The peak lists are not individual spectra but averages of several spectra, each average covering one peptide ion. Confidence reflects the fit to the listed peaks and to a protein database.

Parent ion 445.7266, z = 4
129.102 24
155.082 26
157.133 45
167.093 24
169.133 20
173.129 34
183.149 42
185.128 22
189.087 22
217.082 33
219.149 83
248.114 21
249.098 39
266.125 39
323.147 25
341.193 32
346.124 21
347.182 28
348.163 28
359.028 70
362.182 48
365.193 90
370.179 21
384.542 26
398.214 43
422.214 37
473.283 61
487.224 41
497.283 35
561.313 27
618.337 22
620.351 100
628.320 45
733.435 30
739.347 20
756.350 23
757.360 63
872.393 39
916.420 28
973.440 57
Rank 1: QHVPVFVTDEMVGH[Carbamidomethyl]K (confidence 0.98)
Theoretical neutral mass: 1778.8774 Da; Share of listed intensity explained: 49%; Backbone bonds with an ion: 10 of 14; Protein match: Small ribosomal subunit protein uS19 (rpsS, P0A7U3); Location: 56-70; Protein's organism: Escherichia coli; Residues the ladder does not order: Q1-H2, P4-V5, F6-V7, H14-K15
Peak assignments:
- 341.193: y2
- 398.214: y3
- 497.283: y4
- 628.320: y5
- 757.360: y6
- 872.393: y7
- 973.440: y8
- 487.224: y8^2
- 266.125: b2
- 365.193: b3
- 561.313: b5
- 129.102: y1-H2O
- 370.179: y6-H2O^2
- 248.114: b2-H2O
- 249.098: b2-NH3
- 347.182: b3-H2O
- 348.163: b3-NH3
- 189.087: internal-TD-CO
- 217.082: internal-TD
- 346.124: internal-TDE

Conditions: The sample under study is from Escherichia coli. Spectra were acquired by HCD fragmentation.